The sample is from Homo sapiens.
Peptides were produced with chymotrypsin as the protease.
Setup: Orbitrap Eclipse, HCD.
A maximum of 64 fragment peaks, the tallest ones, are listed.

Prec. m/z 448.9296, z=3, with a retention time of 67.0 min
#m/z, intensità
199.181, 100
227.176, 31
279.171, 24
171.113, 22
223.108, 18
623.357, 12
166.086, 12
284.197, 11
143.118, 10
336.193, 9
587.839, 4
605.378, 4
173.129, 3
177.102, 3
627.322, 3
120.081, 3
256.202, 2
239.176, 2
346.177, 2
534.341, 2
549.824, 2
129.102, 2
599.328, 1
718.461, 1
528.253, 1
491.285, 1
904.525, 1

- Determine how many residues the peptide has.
  It has 12 residues.

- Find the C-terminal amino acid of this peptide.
  That is phenylalanine (F).

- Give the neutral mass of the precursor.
  Neutral mass = 3 × (m/z − 1.00728) = 1343.767 Da.

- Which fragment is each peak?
  166.086 [y1 +F] | 534.341 [y4 +IRV] | 605.378 [y5 +A] | 718.461 [y6 +I] | 904.525 [y8 +GE] | 587.839 [y10^2+ +NR] | 623.357 [y11^2+ +A] | 171.113 [b2 +VA] | 627.322 [b6] | 143.118 [a2] | 599.328 [a6] | 120.081 [F immonium]

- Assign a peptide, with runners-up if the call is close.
  1. VANRGEIAIRVF	confident, 99%

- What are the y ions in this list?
  y1, y4, y5, y6, y8, y10 and y11.

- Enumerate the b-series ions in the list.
  b2 and b6.

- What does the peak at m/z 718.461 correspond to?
  m/z 718.461 is identified as y6, representing the last 6 residues (IAIRVF), charge 1+.